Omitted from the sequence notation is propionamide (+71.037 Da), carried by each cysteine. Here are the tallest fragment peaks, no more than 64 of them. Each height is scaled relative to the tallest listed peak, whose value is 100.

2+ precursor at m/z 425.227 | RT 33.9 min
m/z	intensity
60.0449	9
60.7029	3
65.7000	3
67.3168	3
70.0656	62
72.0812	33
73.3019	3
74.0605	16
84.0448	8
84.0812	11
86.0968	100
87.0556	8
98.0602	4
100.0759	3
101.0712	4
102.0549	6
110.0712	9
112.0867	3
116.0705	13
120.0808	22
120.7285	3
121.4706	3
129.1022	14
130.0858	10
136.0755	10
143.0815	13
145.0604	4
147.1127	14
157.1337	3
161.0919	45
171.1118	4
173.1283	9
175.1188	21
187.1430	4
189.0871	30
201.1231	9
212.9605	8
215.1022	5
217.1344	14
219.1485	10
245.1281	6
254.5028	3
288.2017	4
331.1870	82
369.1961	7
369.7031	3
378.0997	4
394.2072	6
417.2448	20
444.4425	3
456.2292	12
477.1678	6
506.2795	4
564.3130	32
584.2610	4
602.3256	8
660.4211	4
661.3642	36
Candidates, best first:
1) TSPFLER - fair
Fragment ions:
175.1188 → y1 +R
417.2448 → y3 +LE
564.3130 → y4 +F
661.3642 → y5 +P
331.1870 → y5 2+
189.0871 → b2 +TS
74.0605 → a1
161.0919 → a2
217.1344 → int(PF-CO)
245.1281 → int(PF)
60.0449 → imm S
70.0656 → imm P
84.0448 → imm E-H2O
86.0968 → imm L/I
102.0549 → imm E
112.0867 → imm R-NH3
120.0808 → imm F

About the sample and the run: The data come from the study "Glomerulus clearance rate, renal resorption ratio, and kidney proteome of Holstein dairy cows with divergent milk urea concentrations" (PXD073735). The sample was obtained from Bos taurus. Experimental condition: strain: German Holstein; material: kidney cortex and medulla; medium: total mixed ration, 15% crude protein. Enzymatic digestion was performed using trypsin. Recorded on Q Exactive HF.